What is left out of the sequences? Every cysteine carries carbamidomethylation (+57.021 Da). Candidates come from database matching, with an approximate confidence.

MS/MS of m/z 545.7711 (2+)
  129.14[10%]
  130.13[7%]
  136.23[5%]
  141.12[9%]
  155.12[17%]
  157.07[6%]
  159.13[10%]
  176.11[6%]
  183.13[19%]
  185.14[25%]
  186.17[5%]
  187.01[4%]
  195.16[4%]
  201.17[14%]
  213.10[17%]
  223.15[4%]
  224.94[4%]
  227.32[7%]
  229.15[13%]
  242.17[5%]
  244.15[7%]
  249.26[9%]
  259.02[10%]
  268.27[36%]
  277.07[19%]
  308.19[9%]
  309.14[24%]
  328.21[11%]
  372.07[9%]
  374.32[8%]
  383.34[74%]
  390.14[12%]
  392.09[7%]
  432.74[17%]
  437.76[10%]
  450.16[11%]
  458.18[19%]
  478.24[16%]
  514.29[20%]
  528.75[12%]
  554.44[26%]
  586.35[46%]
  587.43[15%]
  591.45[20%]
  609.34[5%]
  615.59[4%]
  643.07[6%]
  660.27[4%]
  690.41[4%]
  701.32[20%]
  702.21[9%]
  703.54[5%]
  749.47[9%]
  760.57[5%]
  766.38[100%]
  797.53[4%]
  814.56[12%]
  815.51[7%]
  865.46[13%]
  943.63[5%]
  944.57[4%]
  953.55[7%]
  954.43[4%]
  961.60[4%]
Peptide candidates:
1. M(ox)ELDWRPK 99%
PTMs: oxidation on M1
Share of listed intensity explained: 22%
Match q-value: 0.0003
Measured neutral mass: 1089.528 Da
Stretches of unproven order: W5-R6, P7-K8
Peak annotations: 129.14 y1-18, 159.13 immonium W, 244.15 y2, 259.02 b2-18, 277.07 b2, 372.07 b3-18, 390.14 b3, 586.35 y4, 587.43 y4 isotope, 701.32 y5, 702.21 y5 isotope, 814.56 y6, 815.51 y6 isotope, 943.63 y7

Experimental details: The sample was sourced from Mycolicibacterium smegmatis. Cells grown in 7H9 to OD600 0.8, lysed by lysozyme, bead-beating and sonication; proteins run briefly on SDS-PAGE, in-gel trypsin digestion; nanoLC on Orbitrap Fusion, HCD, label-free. Sample conditions: material: whole cells; medium: Middlebrook 7H9; time: mid-exponential phase (OD600 0.8); genotype: wild type. The protease used was trypsin. Analysis was carried out on Orbitrap Fusion. Fragments were measured at unit resolution, so match them within 0.5 m/z.